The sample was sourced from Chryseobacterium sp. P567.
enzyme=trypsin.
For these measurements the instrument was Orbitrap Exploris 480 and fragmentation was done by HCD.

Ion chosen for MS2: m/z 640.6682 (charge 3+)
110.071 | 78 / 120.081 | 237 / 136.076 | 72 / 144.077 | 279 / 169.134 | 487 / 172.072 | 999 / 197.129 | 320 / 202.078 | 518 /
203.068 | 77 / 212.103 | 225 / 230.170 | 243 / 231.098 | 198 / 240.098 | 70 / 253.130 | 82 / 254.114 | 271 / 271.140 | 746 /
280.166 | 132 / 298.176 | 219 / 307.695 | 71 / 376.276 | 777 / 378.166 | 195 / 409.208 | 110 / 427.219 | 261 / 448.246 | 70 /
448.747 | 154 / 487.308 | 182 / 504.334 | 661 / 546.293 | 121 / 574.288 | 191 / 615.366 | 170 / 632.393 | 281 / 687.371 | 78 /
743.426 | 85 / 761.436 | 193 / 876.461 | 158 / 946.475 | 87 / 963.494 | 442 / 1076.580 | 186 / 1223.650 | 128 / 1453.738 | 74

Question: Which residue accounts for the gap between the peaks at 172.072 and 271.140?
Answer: The match is valine (V): gap 99.068, residue mass 99.068.

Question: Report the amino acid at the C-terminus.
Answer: Lysine (K)

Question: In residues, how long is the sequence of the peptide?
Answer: The peptide has 15 residues.

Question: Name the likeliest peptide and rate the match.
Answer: NGVPVTEFLSDEQQK[TMT6plex]
Probability: 0.99

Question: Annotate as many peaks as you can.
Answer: 376.276 [y1], 504.334 [y2], 632.393 [y3], 761.436 [y4], 876.461 [y5], 963.494 [y6], 1076.580 [y7], 1223.650 [y8], 1453.738 [y10], 172.072 [b2], 271.140 [b3], 487.308 [y2-NH3], 615.366 [y3-NH3], 743.426 [y4-H2O], 946.475 [y6-NH3], 253.130 [b3-H2O], 254.114 [b3-NH3], 144.077 [a2], 169.134 [int(VP-CO)], 197.129 [int(VP)], 203.068 [int(SD)], 231.098 [int(TE)], 280.166 [int(PVT-H2O)], 298.176 [int(PVT)], 378.166 [int(TEF)], 427.219 [int(PVTE)], 574.288 [int(PVTEF)], 687.371 [int(PVTEFL)], 120.081 [immonium F], 230.170 [intact tag]

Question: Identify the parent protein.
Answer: Malate dehydrogenase (EU348_04575, A0A411DJG6, Chryseobacterium indologenes), residues 190 to 204.

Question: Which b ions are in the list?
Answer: b2 and b3.